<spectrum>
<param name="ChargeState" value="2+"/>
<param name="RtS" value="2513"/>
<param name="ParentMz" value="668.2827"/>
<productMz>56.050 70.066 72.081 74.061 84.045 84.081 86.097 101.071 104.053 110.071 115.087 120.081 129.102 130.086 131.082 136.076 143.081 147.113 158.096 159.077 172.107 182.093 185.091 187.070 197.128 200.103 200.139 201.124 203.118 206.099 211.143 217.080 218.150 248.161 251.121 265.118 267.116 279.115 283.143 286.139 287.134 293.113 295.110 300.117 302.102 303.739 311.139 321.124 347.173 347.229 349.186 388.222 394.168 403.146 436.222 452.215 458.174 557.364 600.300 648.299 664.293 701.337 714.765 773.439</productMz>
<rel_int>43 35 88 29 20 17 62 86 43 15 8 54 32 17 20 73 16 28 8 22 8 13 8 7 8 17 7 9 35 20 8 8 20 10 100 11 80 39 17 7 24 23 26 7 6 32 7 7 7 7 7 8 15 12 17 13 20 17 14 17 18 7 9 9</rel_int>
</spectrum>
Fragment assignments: 70.066: immonium P; 74.061: immonium T; 84.045: immonium E-H2O; 84.081: immonium K-NH3; 104.053: immonium M; 120.081: immonium F; 129.102: y1-H2O; 130.086: y1-NH3; 136.076: immonium Y; 147.113: y1; 200.139: y2-H2O; 201.124: y2-NH3; 218.150: y2; 267.116: a2; 295.110: b2; 300.117: PDS internal; 349.186: y3; 436.222: y4; 458.174: b3; 648.299: y6
Shortlist: {"M[Oxidation]FYETPDSMAK": 0.98}
Mods: oxidation on M1 | Elemental formula: C58H86N12O20S2 | Precursor mass error: -1.1 ppm | Order not shown by the fragments: M1-F2, E4-T5, P6-D7

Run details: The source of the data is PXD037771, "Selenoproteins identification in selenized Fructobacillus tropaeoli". Species of origin: Fructobacillus tropaeoli. Sample conditions: strain: CRL 2034; material: cell-free extract; medium: MRSf; time: 24 h growth; extract: size-exclusion chromatography selenium peak fraction, trypsin digest. Enzymatic digestion was performed using trypsin. For these measurements the instrument was Q Exactive HF and fragmentation was done by HCD.